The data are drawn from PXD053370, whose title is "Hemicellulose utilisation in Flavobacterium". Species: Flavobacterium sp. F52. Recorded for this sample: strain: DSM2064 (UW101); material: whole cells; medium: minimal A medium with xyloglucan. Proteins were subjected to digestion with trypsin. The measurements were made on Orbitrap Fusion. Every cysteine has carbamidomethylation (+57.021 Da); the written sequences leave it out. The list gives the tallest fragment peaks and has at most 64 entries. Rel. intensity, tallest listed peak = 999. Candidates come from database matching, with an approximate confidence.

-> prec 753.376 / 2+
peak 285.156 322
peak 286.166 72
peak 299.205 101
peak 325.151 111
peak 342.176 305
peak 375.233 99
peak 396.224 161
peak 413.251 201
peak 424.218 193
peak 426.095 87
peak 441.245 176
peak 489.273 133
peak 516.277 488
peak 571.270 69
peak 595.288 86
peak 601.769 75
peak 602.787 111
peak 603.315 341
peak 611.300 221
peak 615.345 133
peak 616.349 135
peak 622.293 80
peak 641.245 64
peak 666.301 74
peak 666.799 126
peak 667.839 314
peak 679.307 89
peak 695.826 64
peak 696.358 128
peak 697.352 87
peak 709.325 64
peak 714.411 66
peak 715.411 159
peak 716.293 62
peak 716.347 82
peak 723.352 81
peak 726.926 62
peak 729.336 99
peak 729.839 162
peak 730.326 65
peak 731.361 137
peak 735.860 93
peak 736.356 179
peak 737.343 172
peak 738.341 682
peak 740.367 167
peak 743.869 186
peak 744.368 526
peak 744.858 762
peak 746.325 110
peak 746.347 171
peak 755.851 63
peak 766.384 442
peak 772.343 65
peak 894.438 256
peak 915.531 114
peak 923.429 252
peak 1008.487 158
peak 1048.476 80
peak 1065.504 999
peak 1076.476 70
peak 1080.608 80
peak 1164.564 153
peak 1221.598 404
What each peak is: y3 = 375.23 | y4 = 489.27 | y5 = 603.32 | y6 = 766.38 | y7 = 894.44 | y8 = 1008.49 | y9 = 1065.50 | y10 = 1164.56 | y11 = 1221.60 | y11²⁺ = 611.30 | y12²⁺ = 667.84 | y13²⁺ = 696.36 | b3 = 285.16 | b4 = 342.18 | b5 = 441.25 | b8 = 740.37 | y9-NH3 = 1048.48 | y11-NH3²⁺ = 602.79 | b4-NH3 = 325.15 | b5-NH3 = 424.22 | b7-NH3 = 595.29 | b8-NH3 = 723.35 | a5 = 413.25 | precursor-H2O²⁺ = 744.37 | precursor-NH3²⁺ = 744.86
Suggested sequence: NGIGVGNQYNNSLR
Est. probability: 99%
Runners-up: none
Mods: none
Chemical formula: C62H100N22O22
Theoretical neutral mass: 1504.7383 Da
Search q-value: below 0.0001
Precursor neutral mass: 1504.737 Da
Stretches of unproven order: S12-R14